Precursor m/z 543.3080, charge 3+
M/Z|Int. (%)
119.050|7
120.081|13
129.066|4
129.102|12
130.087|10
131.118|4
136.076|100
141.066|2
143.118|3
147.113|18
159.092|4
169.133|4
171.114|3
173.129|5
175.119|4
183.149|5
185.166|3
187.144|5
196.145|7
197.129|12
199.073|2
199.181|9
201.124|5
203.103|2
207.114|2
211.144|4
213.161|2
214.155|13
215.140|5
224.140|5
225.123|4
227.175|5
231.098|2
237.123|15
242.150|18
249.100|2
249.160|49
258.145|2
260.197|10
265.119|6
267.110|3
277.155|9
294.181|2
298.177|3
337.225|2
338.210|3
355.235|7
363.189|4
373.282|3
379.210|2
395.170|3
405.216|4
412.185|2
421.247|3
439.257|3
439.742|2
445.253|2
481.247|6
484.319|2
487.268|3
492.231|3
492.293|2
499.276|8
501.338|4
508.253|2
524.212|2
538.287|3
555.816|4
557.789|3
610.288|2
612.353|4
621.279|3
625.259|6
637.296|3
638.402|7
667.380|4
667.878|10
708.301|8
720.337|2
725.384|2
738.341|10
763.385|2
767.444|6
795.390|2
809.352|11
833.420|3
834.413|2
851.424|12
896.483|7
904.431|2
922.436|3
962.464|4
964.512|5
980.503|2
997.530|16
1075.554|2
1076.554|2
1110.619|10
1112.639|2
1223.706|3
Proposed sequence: YLQLLTEEHQIIK
Est. probability: 0.99
Next best: none
Calculated monoisotopic mass: 1626.8981 Da
Precursor error: +2.5 ppm
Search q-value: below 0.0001
Order not shown by the fragments: Y1-L2
Fragment assignments:
y1	147.113
y2	260.197
y3	373.282
y3++	187.144
y4	501.338
y5	638.402
y6	767.444
y7	896.483
y8	997.530
y8++	499.276
y9	1110.619
y9++	555.816
y10	1223.706
y10++	612.353
b2	277.155
b3	405.216
y1-H2O	129.102
y1-NH3	130.087
y4-NH3	484.319
y7-H2O++	439.742
y8-NH3	980.503
y11-H2O++	667.380
y11-NH3++	667.878
a2	249.160
int(LT-H2O)	197.129
int(LL-CO)	199.181
int(TE-CO)	203.103
int(LQ-CO)	214.155
int(LT)	215.140
int(LL)	227.175
int(TE)	231.098
int(LQ)	242.150
int(EH-H2O)	249.100
int(EH)	267.110
int(LQL)	355.235
int(HQI)	379.210
int(EHQ)	395.170
int(HQII)	492.293
int(EHQI)	508.253
int(EEHQ)	524.212
imm Y	136.076

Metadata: Proteolysis was carried out with trypsin. The spectra were recorded with HCD fragmentation.